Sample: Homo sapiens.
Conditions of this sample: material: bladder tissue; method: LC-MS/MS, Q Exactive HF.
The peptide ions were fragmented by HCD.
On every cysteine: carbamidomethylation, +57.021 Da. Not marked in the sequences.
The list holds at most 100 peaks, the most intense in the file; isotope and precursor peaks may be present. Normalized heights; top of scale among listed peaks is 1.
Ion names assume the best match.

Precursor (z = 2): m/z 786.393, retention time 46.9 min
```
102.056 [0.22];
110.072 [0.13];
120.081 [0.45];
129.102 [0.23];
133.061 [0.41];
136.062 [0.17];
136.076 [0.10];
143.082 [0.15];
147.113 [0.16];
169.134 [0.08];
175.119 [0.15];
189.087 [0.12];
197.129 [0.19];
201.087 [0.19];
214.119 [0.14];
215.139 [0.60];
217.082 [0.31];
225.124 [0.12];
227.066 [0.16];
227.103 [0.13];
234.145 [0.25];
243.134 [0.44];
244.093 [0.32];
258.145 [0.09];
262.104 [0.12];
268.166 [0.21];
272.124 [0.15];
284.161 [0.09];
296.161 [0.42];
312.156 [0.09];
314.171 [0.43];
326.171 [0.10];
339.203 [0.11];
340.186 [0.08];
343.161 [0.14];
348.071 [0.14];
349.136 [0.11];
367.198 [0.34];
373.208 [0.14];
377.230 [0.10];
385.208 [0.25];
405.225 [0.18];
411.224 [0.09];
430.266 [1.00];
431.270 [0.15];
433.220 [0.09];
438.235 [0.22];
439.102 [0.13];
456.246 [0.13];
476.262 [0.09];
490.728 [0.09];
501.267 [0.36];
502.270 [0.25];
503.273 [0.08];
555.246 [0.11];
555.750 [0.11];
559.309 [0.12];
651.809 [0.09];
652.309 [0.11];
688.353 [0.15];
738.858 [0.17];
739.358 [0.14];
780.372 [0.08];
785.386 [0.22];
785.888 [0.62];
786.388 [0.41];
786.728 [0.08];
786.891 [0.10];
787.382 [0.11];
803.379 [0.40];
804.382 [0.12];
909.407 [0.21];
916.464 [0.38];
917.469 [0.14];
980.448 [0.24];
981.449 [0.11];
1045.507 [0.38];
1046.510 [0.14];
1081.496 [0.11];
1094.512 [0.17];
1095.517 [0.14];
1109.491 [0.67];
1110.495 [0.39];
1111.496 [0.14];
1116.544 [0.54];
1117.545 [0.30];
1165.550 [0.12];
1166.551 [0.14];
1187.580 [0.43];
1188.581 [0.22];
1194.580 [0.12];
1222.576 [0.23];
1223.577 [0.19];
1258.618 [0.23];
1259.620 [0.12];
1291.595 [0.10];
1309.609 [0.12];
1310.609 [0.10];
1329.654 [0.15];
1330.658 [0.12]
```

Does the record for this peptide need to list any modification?
Yes, report deamidation on Q1.

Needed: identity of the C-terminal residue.
Lysine, symbol K.

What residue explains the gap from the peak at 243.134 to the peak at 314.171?
Gap of 71.037 observed, consistent with residue mass 71.037 for alanine (A).

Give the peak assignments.
- 147.113: y1 +K
- 234.145: y2 +S
- 430.266: y4 +PV
- 559.309: y5 +E
- 688.353: y6 +E
- 803.379: y7 +D
- 916.464: y8 +I
- 1045.507: y9 +E
- 1116.544: y10 +A
- 1187.580: y11 +A
- 1258.618: y12 +A
- 1329.654: y13 +A
- 243.134: b2 +Q[Deamidated]L
- 314.171: b3 +A
- 385.208: b4 +A
- 456.246: b5 +A
- 129.102: y1-H2O
- 225.124: b2-H2O
- 296.161: b3-H2O
- 367.198: b4-H2O
- 438.235: b5-H2O
- 102.056: a1
- 215.139: a2
- 143.082: internal AA
- 169.134: internal PV-CO
- 197.129: internal PV
- 201.087: internal AE
- 214.119: internal AAA
- 227.103: internal EP
- 272.124: internal AAE
- 284.161: internal PVS
- 326.171: internal EPV
- 343.161: internal AAAE
- 431.270: y4 iso1
- 804.382: y7 iso1
- 917.469: y8 iso1
- 1046.510: y9 iso1
- 1117.545: y10 iso1
- 1188.581: y11 iso1
- 1259.620: y12 iso1
- 1330.658: y13 iso1

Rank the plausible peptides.
Q[Deamidated]LAAAAEIDEEPVSK (secure, 99%)

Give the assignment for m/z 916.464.
mz=916.464; ion=y8; description=the last 8 residues (IDEEPVSK), charge 1+

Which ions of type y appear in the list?
y1, y2, y4, y5, y6, y7, y8, y9, y10, y11, y12 and y13.